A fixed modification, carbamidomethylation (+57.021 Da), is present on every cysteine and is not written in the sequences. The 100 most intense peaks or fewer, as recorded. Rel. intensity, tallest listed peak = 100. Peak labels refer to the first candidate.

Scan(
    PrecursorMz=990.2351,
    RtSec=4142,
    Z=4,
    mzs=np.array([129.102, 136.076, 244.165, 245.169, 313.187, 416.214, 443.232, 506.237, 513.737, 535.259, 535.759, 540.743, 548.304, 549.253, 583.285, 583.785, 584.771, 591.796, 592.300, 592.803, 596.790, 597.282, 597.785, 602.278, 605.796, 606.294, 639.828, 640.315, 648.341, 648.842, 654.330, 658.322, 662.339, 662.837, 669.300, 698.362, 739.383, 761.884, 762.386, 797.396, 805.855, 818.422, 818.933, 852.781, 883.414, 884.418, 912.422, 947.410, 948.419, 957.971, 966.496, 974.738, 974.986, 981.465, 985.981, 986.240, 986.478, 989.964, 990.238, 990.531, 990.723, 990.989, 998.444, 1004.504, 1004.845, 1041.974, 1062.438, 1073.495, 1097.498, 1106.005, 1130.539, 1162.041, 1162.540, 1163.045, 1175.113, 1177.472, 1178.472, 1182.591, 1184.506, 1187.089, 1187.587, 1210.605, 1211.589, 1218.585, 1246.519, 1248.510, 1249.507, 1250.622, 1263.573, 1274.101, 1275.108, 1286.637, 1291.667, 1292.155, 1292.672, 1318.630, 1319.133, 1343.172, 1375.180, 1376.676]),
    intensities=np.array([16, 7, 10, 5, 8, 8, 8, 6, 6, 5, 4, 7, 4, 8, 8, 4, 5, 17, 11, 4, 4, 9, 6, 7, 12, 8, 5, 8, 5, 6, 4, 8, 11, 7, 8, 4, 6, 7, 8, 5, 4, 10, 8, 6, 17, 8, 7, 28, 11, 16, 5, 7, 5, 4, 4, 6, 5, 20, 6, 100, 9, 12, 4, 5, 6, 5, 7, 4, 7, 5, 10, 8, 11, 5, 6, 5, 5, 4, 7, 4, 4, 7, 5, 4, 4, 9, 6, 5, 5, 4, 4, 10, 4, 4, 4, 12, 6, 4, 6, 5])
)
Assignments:
| m/z | ion |
|---|---|
| 416.214 | y4 |
| 602.278 | y6 +GE |
| 947.410 | y9 +PTM(ox) |
| 1062.438 | y10 +D |
| 1177.472 | y11 +D |
| 1248.510 | y12 +A |
| 805.855 | y15++ +AYK |
| 1162.041 | y21++ |
| 1218.585 | y22++ +L |
| 506.237 | b4 |
| 669.300 | b5 +Y |
| 797.396 | b6 +K |
| 912.422 | b7 +D |
| 513.737 | b8++ +N |
| 1097.498 | b9 +A |
| 549.253 | b9++ |
| 605.796 | b10++ +L |
| 662.339 | b11++ +L |
| 761.884 | b13++ +AQ |
| 818.422 | b14++ +L |
| 1291.667 | b22++ |
| 1004.504 | b26+++ |
| 129.102 | y1-H2O |
| 883.414 | y9-CH4SO |
| 998.444 | y10-CH4SO |
| 1184.506 | y12-CH4SO |
| 1274.101 | y23-NH3++ |
| 540.743 | b9-NH3++ |
| 596.790 | b10-H2O++ |
| 597.282 | b10-NH3++ |
| 985.981 | precursor-NH3++++ |
| 990.238 | precursor++++ |
| 313.187 | internal LAQ |
| 136.076 | immonium Y |
| 597.785 | b10-NH3++ iso1 |
| 606.294 | b10++ iso1 |
| 662.837 | b11++ iso1 |
| 762.386 | b13++ iso1 |
| 884.418 | y9-CH4SO iso1 |
| 948.419 | y9 iso1 |
| 986.240 | precursor-NH3++++ iso1 |
| 1004.845 | b26+++ iso1 |
| 1162.540 | y21++ iso1 |
| 1163.045 | y21++ iso2 |
| 1178.472 | y11 iso1 |
| 1249.507 | y12 iso1 |
Likeliest peptide: YRGEYKDNALLAQLIQDKLDAYKADDPTM(ox)GEGPDK (98%)
PTMs: oxidation on M29
Error: +0.3 ppm
Bond coverage: 18 of 34
Source protein: Syntaxin-binding protein 1 (STXBP1, P61764)
Location: 191-225
Protein's organism: Homo sapiens
Order not fixed by the main ion series: Y1-E4, A12-Q13, I15-D20, A21-Y22, P27-M29, G30-E31, G32-K35

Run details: Organism of origin: Homo sapiens. The sample: clinical group: histologically normal; time: adult; material: frontal cortex; extract: basic reversed-phase peptide fractionation; method: basic reversed-phase fractionation, LTQ Orbitrap Elite; fraction: 03. The peptides result from digestion with trypsin. Fragmentation by HCD.